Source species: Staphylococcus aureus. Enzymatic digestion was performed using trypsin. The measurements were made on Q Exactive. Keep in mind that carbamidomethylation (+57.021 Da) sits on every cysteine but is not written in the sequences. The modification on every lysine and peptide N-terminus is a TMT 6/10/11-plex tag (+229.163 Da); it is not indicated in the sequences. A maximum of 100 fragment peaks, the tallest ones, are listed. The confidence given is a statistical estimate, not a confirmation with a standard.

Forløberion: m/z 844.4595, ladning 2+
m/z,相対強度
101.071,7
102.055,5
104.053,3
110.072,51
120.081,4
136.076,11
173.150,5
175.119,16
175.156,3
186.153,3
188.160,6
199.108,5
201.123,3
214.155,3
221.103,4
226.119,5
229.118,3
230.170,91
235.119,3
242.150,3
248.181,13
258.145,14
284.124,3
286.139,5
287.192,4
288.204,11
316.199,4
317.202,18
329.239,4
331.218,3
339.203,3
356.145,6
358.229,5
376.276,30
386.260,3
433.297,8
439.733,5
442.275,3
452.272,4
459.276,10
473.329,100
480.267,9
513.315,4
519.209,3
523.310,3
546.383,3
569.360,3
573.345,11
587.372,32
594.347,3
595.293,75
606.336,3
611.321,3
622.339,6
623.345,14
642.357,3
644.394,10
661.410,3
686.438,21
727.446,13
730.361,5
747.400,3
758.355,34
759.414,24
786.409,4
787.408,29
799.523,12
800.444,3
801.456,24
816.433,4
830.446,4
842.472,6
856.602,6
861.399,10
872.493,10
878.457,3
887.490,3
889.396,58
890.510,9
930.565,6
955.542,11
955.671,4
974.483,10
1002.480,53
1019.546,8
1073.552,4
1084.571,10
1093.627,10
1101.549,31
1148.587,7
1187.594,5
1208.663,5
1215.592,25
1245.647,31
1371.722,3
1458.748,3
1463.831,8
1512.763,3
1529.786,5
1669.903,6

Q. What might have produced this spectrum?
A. SYDYMLVNPK - confident

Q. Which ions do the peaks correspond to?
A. 104.053 = immonium M, 136.076 = immonium Y, 230.170 = tag ion, 317.202 = b1, 376.276 = y1, 452.272 = a2, 473.329 = y2, 480.267 = b2, 569.360 = y3-18, 587.372 = y3, 595.293 = b3, 686.438 = y4, 730.361 = a4, 758.355 = b4, 799.523 = y5, 861.399 = a5, 889.396 = b5, 930.565 = y6, 974.483 = a6, 1002.480 = b6, 1073.552 = a7, 1093.627 = y7, 1101.549 = b7, 1187.594 = a8, 1208.663 = y8, 1215.592 = b8, 1371.722 = y9

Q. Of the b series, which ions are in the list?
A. b1, b2, b3, b4, b5, b6, b7 and b8.

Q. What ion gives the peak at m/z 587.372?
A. m/z 587.372 corresponds to y3, i.e. the last 3 residues (NPK), charge 1+.

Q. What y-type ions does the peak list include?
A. y1, y2, y3, y4, y5, y6, y7, y8 and y9.

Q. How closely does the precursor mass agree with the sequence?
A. Expected m/z 844.4601; deviation -0.7 ppm.